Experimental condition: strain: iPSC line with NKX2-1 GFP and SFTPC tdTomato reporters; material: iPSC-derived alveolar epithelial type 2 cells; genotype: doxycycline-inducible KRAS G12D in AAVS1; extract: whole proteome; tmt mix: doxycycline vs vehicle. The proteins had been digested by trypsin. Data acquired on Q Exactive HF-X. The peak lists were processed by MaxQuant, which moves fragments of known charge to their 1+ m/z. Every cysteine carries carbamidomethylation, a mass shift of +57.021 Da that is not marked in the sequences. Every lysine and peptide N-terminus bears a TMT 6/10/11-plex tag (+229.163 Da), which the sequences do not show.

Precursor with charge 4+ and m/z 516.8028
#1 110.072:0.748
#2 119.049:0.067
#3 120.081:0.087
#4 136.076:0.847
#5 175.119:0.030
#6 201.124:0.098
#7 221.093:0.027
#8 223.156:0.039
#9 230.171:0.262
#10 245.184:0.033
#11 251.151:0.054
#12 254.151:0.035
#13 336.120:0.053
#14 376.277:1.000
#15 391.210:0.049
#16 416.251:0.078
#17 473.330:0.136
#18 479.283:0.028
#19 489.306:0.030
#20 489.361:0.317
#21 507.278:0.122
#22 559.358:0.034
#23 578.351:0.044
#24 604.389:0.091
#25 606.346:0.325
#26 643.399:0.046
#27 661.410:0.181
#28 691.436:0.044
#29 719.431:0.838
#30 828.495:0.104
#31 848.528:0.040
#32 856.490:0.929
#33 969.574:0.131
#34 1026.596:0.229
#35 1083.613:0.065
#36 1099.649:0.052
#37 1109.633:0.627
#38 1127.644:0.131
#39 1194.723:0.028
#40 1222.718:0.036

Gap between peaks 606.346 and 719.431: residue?
The observed gap, 113.085, agrees with the residue mass of leucine or isoleucine (L/I), 113.084.

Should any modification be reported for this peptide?
No reportable modification.

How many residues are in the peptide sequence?
15 residues in total.

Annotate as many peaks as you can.
y1 +K 376.277, y2 +L 489.361, y2^2 245.184, y3 +D 604.389, y4 +G 661.410, b3 +GGY 507.278, b4 +V 606.346, b5 +L 719.431, b6 +H 856.490, b7 +I 969.574, b8 +G 1026.596, b9 +T 1127.644, y4-H2O 643.399, b9-H2O 1109.633, b10-H2O 1222.718, a3 479.283, a4 578.351, a5 691.436, a6 828.495, a9 1099.649, int. GY 221.093, int. LH-CO 223.156, int. LH 251.151, int. YGD 336.120, Imm-H 110.072, Imm-Y 136.076, tag ion 230.171

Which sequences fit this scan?
GGYVLHIGTIYGDLK, very high

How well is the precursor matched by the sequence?
Calculated m/z 516.8028 implies an error of 0.0 ppm.